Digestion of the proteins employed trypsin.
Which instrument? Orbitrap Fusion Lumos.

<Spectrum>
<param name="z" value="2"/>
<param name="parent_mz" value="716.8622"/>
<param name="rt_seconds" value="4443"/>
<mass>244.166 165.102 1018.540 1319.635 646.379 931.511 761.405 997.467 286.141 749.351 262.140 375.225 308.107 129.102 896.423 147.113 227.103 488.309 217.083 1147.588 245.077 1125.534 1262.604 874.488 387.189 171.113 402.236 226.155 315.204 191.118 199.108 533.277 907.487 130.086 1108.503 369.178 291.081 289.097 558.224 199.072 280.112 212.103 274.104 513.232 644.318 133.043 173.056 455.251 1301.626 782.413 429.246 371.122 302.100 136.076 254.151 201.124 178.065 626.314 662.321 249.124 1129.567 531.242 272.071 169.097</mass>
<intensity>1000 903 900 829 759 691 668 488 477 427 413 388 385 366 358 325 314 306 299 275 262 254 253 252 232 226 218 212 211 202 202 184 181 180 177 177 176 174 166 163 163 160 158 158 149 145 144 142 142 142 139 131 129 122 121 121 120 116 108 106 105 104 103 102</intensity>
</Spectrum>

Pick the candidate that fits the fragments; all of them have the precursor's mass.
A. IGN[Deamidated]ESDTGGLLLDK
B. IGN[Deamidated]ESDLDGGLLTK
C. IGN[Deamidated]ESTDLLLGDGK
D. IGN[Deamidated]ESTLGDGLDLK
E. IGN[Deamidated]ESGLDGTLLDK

Select E (IGN[Deamidated]ESGLDGTLLDK). Matched b and y ions: 11 for A, 8 for B, 8 for C, 10 for D and 14 for E.

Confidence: near certain, 99%
Peak identities: 147.11 -> y1 +K | 262.14 -> y2 +D | 375.23 -> y3 +L | 488.31 -> y4 +L | 646.38 -> y6 +GT | 761.41 -> y7 +D | 874.49 -> y8 +L | 931.51 -> y9 +G | 1018.54 -> y10 +S | 1147.59 -> y11 +E | 1262.60 -> y12 +N[Deamidated] | 1319.64 -> y13 +G | 171.11 -> b2 +IG | 286.14 -> b3 +N[Deamidated] | 129.10 -> y1-H2O | 130.09 -> y1-NH3 | 1129.57 -> y11-H2O | 1301.63 -> y13-H2O | 173.06 -> int. GN[Deamidated] | 199.07 -> int. ES-H2O | 217.08 -> int. ES | 245.08 -> int. N[Deamidated]E | 274.10 -> int. ESG | 302.10 -> int. GN[Deamidated]E | 387.19 -> int. ESGL